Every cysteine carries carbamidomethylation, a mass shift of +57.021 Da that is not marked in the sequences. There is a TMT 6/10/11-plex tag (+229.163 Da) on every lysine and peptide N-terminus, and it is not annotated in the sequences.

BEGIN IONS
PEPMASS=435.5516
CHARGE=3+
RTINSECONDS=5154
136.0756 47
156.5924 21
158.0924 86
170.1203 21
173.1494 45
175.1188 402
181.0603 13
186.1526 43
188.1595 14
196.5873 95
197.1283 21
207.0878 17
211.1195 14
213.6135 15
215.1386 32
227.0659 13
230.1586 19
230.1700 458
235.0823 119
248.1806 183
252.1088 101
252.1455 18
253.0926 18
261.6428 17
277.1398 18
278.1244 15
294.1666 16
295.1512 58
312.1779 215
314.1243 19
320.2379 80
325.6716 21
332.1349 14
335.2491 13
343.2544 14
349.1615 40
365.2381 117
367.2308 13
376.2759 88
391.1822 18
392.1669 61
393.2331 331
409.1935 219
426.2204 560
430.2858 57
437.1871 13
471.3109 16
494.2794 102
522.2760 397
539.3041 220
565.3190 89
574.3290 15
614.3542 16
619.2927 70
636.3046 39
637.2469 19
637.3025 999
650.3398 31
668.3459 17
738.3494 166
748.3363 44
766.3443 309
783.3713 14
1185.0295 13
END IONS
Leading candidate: YEDEINHR
Assignment confidence: near certain
Molecular formula: C53[13C]4H86N15[15N]O19; Theoretical neutral mass: 1303.6360 Da; Organism: Homo sapiens
Labelled peaks: 175.1188 -> y(1) | 312.1779 -> y(2) | 156.5924 -> y(2)^2 | 426.2204 -> y(3) | 213.6135 -> y(3)^2 | 539.3041 -> y(4) | 668.3459 -> y(5) | 783.3713 -> y(6) | 393.2331 -> b(1) | 522.2760 -> b(2) | 637.3025 -> b(3) | 766.3443 -> b(4) | 158.0924 -> y(1)-NH3 | 294.1666 -> y(2)-H2O | 295.1512 -> y(2)-NH3 | 409.1935 -> y(3)-NH3 | 261.6428 -> y(4)-NH3^2 | 650.3398 -> y(5)-H2O | 325.6716 -> y(5)-H2O^2 | 619.2927 -> b(3)-H2O | 748.3363 -> b(4)-H2O | 365.2381 -> a(1) | 494.2794 -> a(2) | 738.3494 -> a(4) | 252.1088 -> int. NH | 136.0756 -> imm(Y) | 230.1700 -> tag ion

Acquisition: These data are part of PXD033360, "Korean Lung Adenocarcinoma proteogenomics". The sample is from Homo sapiens. Sample details: material: lung tissue; clinical group: never-smoker lung adenocarcinoma without EGFR or ALK alteration; extract: tryptic peptides, high-pH reversed-phase fraction, global proteome; fraction: 24. The sample was digested using trypsin. Tandem mass spectra were obtained on Q Exactive by means of HCD fragmentation.